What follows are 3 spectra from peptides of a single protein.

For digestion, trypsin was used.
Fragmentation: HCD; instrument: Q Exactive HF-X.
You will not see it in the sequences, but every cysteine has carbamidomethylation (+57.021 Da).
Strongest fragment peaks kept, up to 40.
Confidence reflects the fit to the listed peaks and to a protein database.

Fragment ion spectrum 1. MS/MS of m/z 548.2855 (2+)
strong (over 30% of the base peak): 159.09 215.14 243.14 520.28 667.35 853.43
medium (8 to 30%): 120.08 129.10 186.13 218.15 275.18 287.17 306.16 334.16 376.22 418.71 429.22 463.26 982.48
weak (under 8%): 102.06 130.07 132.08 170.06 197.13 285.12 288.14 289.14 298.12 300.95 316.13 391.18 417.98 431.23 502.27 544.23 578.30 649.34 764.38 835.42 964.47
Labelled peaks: 218.15 -> y2, 275.18 -> y3, 376.22 -> y4, 463.26 -> y5, 520.28 -> y6, 667.35 -> y7, 853.43 -> y8, 982.48 -> y9, 243.14 -> b2, 429.22 -> b3, 502.27 -> y6-H2O, 649.34 -> y7-H2O, 835.42 -> y8-H2O, 418.71 -> y8-NH3++, 964.47 -> y9-H2O, 215.14 -> a2, 186.13 -> internal-GK, 287.17 -> internal-TGK, 288.14 -> internal-EW-CO, 298.12 -> internal-EW-H2O, 306.16 -> internal-WF-CO, 316.13 -> internal-EW, 334.16 -> internal-WF, 391.18 -> internal-WFG, 102.06 -> E immonium, 120.08 -> F immonium, 159.09 -> W immonium
Interpretation: IEWFGSTGKA (confident, 99%)

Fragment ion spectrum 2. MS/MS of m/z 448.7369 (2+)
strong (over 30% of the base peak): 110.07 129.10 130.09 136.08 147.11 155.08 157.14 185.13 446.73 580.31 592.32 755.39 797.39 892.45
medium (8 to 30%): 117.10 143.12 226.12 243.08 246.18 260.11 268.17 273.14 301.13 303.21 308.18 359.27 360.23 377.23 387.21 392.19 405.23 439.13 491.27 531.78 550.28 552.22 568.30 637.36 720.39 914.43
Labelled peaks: 147.11 -> y1, 246.18 -> y2, 359.27 -> y3, 637.36 -> y5, 797.39 -> y6, 260.11 -> b2, 129.10 -> y1-H2O, 130.09 -> y1-NH3, 392.19 -> internal-YDL, 439.13 -> internal-CYD, 552.22 -> internal-CYDL, 136.08 -> Y immonium
Interpretation: VCYDLVK (confident, 99%)

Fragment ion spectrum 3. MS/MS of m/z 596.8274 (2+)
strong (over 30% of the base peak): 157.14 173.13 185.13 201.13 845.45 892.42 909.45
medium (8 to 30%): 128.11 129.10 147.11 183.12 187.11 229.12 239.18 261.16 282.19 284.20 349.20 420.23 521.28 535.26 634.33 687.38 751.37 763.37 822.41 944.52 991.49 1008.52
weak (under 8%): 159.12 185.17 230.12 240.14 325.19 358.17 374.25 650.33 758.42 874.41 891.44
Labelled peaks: 147.11 -> y1, 261.16 -> y2, 374.25 -> y3, 521.28 -> y4, 650.33 -> y5, 751.37 -> y6, 822.41 -> y7, 909.45 -> y8, 1008.52 -> y9, 185.13 -> b2, 284.20 -> b3, 129.10 -> y1-H2O, 687.38 -> y6-CH4SO, 758.42 -> y7-CH4SO, 845.45 -> y8-CH4SO, 891.44 -> y8-H2O, 892.42 -> y8-NH3, 944.52 -> y9-CH4SO, 991.49 -> y9-NH3, 157.14 -> a2, 159.12 -> internal-VS-CO, 187.11 -> internal-VS
Interpretation: ALVSATEM[+15.9949]LNK (fairly confident, 90%)

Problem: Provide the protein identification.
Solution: Fructose-1,6-bisphosphate aldolase, class II (fba, A0A2R7ZQQ4, Carnobacterium divergens).

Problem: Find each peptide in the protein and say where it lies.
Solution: ALVSATEMLNK (2-12), VCYDLVK (62-68), IEWFGSTGKA (280-289).

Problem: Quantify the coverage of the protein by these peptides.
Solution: 10% of the sequence (28 out of 289 residues).